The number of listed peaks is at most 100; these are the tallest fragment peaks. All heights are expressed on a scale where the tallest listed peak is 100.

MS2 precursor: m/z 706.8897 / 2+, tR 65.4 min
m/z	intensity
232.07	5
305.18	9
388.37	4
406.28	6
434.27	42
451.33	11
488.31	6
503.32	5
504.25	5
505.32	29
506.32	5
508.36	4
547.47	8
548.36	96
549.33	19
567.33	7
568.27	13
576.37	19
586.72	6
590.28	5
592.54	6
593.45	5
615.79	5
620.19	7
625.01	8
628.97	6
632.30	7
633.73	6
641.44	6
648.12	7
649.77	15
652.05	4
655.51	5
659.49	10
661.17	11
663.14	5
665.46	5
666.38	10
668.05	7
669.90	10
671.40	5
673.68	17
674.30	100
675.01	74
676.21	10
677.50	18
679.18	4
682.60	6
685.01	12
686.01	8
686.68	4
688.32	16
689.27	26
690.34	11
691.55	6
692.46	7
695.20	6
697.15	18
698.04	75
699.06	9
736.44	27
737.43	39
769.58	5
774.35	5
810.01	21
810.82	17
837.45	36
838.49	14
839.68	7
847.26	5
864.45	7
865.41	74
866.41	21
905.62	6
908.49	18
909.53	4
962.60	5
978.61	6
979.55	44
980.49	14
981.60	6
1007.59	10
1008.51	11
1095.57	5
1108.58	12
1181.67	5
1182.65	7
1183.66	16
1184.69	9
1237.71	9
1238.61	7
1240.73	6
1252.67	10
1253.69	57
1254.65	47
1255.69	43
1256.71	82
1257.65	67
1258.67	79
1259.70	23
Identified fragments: {"451.33": "y1+ +K[TMTpro]", "677.50": "y3+ +EP", "837.45": "y4+ +C[Carbamidomethyl]", "908.49": "y5+ +A", "979.55": "y6+ +A", "434.27": "b1+ +[TMTpro]-E", "505.32": "b2+ +A", "576.37": "b3+ +A", "736.44": "b4+ +C[Carbamidomethyl]", "865.41": "b5+ +E", "659.49": "y3-H2O+", "406.28": "a1+", "548.36": "y2+ or a3+", "698.04": "precursor-H2O++", "506.32": "b2+ iso1", "838.49": "y4+ iso1", "866.41": "b5+ iso1", "909.53": "y5+ iso1", "980.49": "y6+ iso1"}
Candidate: [TMTpro]-EAAC[Carbamidomethyl]EPK[TMTpro]
Confidence: confident
PTMs: a TMTpro tag on the N-terminus, carbamidomethylation on C4 and a TMTpro tag on K7
Elemental formula: C48[13C]14H103N11[15N]4O19S
Intensity explained: 32%
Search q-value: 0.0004
Protein match: Protein unc-13 homolog B (UNC13B, O14795)
Species: Homo sapiens
Stretches of unproven order: none

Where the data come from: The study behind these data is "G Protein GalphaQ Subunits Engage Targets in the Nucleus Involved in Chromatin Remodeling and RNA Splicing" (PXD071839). Sample origin: Homo sapiens. Proximity labeling screen to identify signaling partners of the G protein alpha subunit Galphaq in HEK293A cells using TurboID fused to wild-type or constitutively active (Q209L) Galphaq, with a plasma membrane-targeted TurboID-CaaX as a non-specific control, each in triplicate. Biotinylated proteins were captured by streptavidin and quantified by TMT10plex multiplexed LC-MS/MS. Sample conditions: strain: HEK293A; material: cells; extract: streptavidin pulldown of biotinylated proteins; multiplexed conditions: Galphaq(Q209L)-TurboID, Galphaq(wild type)-TurboID, TurboID-CaaX control. enzyme=trypsin. The fragmentation method was CID, and the measurements were made on Orbitrap Fusion. The fragment scans are low resolution (about ±0.5 m/z).